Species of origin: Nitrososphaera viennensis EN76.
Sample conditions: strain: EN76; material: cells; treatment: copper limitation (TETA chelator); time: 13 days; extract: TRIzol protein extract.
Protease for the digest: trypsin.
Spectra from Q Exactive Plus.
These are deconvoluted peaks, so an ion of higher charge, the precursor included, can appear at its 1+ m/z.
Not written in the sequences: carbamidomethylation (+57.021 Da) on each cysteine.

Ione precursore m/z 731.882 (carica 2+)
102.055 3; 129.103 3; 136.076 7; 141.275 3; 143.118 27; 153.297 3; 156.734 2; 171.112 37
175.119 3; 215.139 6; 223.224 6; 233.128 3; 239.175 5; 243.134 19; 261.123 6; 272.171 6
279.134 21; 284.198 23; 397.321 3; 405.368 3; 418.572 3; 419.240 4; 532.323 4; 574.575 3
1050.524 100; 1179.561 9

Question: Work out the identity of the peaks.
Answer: y1 +R at 175.12 | y2 +P at 272.17 | y3 +F at 419.24 | y4 +L at 532.32 | y8 at 1050.52 | y9 +E at 1179.56 | b2 +AV at 171.11 | b3 +L at 284.20 | a2 at 143.12 | int LE-CO at 215.14 | int PY-CO at 233.13 | int LE at 243.13 | int PY at 261.12 | imm(E) at 102.06 | imm(Y) at 136.08

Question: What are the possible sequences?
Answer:
- AVLEPYEELFPR [99%]

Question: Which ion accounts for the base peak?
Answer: That peak, m/z 1050.524, is y8: the last 8 residues (PYEELFPR), charge 1+.

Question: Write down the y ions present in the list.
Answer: y1, y2, y3, y4, y8 and y9.

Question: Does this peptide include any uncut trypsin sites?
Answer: No, none.